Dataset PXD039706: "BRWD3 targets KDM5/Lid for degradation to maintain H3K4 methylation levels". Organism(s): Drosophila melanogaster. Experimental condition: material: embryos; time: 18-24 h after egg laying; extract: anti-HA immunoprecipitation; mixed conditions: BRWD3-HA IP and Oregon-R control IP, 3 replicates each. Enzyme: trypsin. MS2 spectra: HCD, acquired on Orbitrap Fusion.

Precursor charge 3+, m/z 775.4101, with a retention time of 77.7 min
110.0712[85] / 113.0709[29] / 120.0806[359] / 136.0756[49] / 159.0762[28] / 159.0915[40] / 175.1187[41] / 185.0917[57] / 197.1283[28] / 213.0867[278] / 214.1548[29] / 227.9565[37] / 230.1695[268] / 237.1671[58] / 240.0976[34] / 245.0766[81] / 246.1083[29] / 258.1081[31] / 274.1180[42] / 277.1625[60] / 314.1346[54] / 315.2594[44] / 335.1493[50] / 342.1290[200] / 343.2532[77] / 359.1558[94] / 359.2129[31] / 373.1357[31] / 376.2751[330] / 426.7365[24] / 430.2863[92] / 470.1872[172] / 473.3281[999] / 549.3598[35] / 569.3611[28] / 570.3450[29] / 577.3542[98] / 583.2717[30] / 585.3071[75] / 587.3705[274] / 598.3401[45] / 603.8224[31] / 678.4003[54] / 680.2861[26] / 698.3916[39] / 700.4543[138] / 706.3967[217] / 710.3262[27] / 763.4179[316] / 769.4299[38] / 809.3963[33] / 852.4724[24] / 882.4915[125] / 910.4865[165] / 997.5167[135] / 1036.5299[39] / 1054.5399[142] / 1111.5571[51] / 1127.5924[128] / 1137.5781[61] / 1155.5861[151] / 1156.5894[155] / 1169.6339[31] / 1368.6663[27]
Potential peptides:
  (tmt)-LSFEGFSGTPDEQLNPK(tmt) | 0.99
Modifications: a TMT 6/10/11-plex tag on the N-terminus and a TMT 6/10/11-plex tag on K17
Formula: C99[13C]8H164N22[15N]2O33
Error: -0.7 ppm
Share of listed intensity explained: 84%
Species: Drosophila melanogaster
Residues whose order the peaks leave open: P10-Q13
Explained peaks:
| m/z | ion |
|---|---|
| 120.08 | F immonium |
| 159.08 | GT internal |
| 185.09 | PD-CO internal |
| 213.09 | PD internal |
| 230.17 | tag ion |
| 237.17 | y2(2+) |
| 240.10 | EQ-H2O internal |
| 245.08 | DE internal |
| 246.11 | SGT internal |
| 258.11 | EQ internal |
| 314.13 | TPD internal |
| 315.26 | a1 |
| 342.13 | PDE internal |
| 343.25 | b1 |
| 373.14 | DEQ internal |
| 376.28 | y1 |
| 430.29 | b2 |
| 470.19 | PDEQ internal |
| 473.33 | y2 |
| 549.36 | a3 |
| 569.36 | y3-H2O |
| 570.35 | y3-NH3 |
| 577.35 | b3 |
| 583.27 | PDEQL internal |
| 587.37 | y3 |
| 678.40 | a4 |
| 700.45 | y4 |
| 706.40 | b4 |
| 763.42 | b5 |
| 882.49 | a6 |
| 910.49 | b6 |
| 997.52 | b7 |
| 1036.53 | b8-H2O |
| 1054.54 | b8 |
| 1127.59 | a9 |
| 1137.58 | b9-H2O |
| 1155.59 | b9 |
| 1156.59 | b9 iso1 |
| 1169.63 | y8 |